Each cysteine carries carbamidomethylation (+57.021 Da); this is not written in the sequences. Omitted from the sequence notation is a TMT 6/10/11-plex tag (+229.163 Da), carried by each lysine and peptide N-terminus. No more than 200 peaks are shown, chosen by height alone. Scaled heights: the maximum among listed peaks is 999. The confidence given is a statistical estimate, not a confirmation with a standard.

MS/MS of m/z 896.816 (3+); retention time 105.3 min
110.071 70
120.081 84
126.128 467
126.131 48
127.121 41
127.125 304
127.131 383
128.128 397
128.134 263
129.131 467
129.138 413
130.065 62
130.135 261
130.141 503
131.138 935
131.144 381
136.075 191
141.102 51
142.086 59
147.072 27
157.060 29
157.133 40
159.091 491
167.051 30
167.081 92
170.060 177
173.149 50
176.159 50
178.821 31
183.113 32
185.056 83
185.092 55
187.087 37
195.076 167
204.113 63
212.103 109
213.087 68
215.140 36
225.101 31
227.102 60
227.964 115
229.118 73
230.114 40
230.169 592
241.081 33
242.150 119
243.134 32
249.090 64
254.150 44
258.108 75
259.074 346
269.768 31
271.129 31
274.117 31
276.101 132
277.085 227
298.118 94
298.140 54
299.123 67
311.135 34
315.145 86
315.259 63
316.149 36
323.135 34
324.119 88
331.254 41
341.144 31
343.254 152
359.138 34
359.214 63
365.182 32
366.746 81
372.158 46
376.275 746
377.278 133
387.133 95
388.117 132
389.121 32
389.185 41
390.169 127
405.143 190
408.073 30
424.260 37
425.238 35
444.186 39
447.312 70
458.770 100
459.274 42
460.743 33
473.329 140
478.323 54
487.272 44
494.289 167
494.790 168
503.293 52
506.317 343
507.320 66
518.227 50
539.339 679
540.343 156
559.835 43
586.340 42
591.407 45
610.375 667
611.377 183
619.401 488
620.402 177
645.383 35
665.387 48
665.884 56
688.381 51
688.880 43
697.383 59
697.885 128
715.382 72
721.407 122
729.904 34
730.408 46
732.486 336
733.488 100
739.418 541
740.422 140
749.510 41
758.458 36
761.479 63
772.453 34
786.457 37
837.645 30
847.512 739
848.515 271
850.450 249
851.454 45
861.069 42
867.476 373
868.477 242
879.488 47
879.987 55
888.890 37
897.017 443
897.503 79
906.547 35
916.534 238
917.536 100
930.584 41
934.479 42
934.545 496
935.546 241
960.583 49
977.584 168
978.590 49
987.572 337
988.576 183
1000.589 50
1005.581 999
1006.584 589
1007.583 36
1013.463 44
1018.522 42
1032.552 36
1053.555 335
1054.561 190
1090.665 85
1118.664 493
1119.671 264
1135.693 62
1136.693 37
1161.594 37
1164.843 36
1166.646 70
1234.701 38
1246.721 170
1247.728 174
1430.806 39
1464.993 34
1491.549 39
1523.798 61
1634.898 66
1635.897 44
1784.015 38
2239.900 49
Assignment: LYLLDSAIQM(+15.99)ELWQEAYK - almost certain
Modified residues: oxidation on M10 | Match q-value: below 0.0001 | Protein's organism: Drosophila melanogaster | Residues whose order the peaks leave open: M10-E11
Fragment ions: b7 = 1005.581, tag reporter = 131.138, y1 = 376.275, b5 = 847.512, y2 = 539.339, y3 = 610.375, tag ion = 230.169, b7 13C = 1006.584, y4 = 739.418, tag reporter = 130.141, b6 = 934.545, b8 = 1118.664, immonium W = 159.091, b3 = 619.401, tag reporter = 126.128, tag reporter = 129.131, tag reporter = 129.138, tag reporter = 128.128, tag reporter = 127.131, tag reporter = 131.144, y5 = 867.476, int M(+15.99)E-18 = 259.074, b2 = 506.317, b7-18 = 987.572, b4 = 732.486, y6 = 1053.555, tag reporter = 127.125, b5 13C = 848.515, b8 13C = 1119.671, tag reporter = 128.134, tag reporter = 130.135, y5-17 = 850.450, y5 13C = 868.477, b6 13C = 935.546, b6-18 = 916.534, int M(+15.99)E = 277.085, immonium Y = 136.075, y6 13C = 1054.561, int QM(+15.99)E = 405.143, y3 13C = 611.377, b7-18 13C = 988.576, b3 13C = 620.402, b9 13C = 1247.728, b9 = 1246.721, a7 = 977.584, y2 13C = 540.343, b1 = 343.254, y4 13C = 740.422, y1 13C = 377.278, int QM(+15.99) = 276.101, int M(+15.99)EL = 390.169, y4-18 = 721.407, int IQ = 242.150, b4 13C = 733.488, b6-18 13C = 917.536, int QM(+15.99)E-18 = 387.133, int WQ = 315.145, a8 = 1090.665, int QE = 258.108, int LD = 229.118, y7 = 1166.646, b2 13C = 507.320, int M(+15.99)E-28 = 249.090, a1 = 315.259, a2 = 478.323, int LDS-18 = 298.140, int IQM(+15.99)E = 518.227, a7 13C = 978.590, tag reporter = 126.131, int M(+15.99)EL-18 = 372.158, y5-17 13C = 851.454, a3 = 591.407, tag reporter = 127.121, int IQM(+15.99) = 389.185, int QE-28 = 230.114, int WQE = 444.186, b7 13C2 = 1007.583, int LDS = 316.149, int EL-28 = 215.140, y5-18(2+) = 425.238, a6 = 906.547, int EL = 243.134

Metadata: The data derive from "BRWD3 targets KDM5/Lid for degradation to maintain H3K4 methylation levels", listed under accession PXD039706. Taxonomy: Drosophila melanogaster. The sample: material: embryos; time: 18-24 h after egg laying; extract: anti-HA immunoprecipitation; mixed conditions: BRWD3-HA IP and Oregon-R control IP, 3 replicates each. Digestion protease: trypsin. The mass spectrometer used was Orbitrap Fusion, with HCD as the fragmentation method.